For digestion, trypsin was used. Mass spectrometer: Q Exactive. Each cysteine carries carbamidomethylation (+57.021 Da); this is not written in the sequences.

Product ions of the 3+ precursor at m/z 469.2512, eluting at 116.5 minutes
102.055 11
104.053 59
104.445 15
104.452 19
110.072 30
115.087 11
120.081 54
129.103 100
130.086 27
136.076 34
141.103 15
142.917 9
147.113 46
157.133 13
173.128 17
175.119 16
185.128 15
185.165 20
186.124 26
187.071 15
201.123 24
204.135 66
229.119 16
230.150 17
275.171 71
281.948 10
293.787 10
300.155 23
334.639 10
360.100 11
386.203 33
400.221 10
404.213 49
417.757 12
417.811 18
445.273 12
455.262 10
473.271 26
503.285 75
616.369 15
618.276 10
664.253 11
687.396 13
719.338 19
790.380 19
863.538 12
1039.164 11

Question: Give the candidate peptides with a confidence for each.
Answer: TKGSVMDALVEAGK - confident

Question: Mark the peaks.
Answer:
m/z 147.113: y1
m/z 204.135: y2
m/z 275.171: y3
m/z 404.213: y4
m/z 503.285: y5
m/z 616.369: y6
m/z 687.396: y7
m/z 230.150: b2
m/z 473.271: b5
m/z 719.338: b7
m/z 790.380: b8
m/z 129.103: y1-H2O
m/z 130.086: y1-NH3
m/z 186.124: y2-H2O
m/z 386.203: y4-H2O
m/z 455.262: b5-H2O
m/z 157.133: internal-AL-CO
m/z 185.128: internal-AL
m/z 187.071: internal-DA
m/z 201.123: internal-VE-CO
m/z 229.119: internal-VE
m/z 300.155: internal-DAL
m/z 102.055: imm. E
m/z 104.053: imm. M

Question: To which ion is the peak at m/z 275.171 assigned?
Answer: m/z 275.171 is assigned as y3, that is, the last 3 residues (AGK), charge 1+.

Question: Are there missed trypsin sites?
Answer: 1 left uncut: after K2.

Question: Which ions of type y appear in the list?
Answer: y1, y2, y3, y4, y5, y6 and y7.